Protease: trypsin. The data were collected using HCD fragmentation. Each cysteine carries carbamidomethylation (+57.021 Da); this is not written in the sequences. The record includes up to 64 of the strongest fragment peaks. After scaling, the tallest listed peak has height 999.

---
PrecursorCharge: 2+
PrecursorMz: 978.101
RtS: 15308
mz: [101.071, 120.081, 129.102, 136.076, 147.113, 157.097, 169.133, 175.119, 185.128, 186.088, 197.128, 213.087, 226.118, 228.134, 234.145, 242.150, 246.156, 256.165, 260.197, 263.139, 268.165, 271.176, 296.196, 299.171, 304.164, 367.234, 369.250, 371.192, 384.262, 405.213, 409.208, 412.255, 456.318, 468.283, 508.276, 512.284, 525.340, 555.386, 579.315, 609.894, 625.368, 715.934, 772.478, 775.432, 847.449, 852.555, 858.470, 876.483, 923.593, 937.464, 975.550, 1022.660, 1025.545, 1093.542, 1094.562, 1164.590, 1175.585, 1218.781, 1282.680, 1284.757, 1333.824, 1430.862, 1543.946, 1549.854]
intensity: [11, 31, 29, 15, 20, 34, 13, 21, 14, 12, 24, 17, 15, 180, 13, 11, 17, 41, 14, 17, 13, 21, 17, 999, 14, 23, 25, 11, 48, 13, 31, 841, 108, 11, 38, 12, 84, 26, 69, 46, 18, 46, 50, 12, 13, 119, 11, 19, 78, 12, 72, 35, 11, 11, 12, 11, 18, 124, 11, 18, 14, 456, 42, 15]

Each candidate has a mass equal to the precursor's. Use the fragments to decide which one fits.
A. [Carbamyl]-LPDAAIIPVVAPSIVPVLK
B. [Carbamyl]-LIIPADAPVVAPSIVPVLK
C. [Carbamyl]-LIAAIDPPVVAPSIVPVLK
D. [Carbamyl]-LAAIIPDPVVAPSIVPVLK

Answer: D

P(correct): 0.99
Labelled peaks: 147.113 y_1+, 260.197 y_2+, 456.318 y_4+, 555.386 y_5+, 852.555 y_8+, 923.593 y_9+, 1022.660 y_10+, 1218.781 y_12+, 609.894 y_12++, 1430.862 y_14+, 715.934 y_14++, 1543.946 y_15+, 772.478 y_15++, 157.097 b_1+, 228.134 b_2+, 299.171 b_3+, 412.255 b_4+, 525.340 b_5+, 129.102 a_1+, 271.176 a_3+, 384.262 a_4+, 169.133 int. PV-CO, 185.128 int. AI, 197.128 int. PV, 213.087 int. PD, 256.165 int. AAI, 268.165 int. VAP, 296.196 int. PVV, 367.234 int. PVVA, 369.250 int. AAII, 409.208 int. PDPV, 508.276 int. PDPVV, 579.315 int. PDPVVA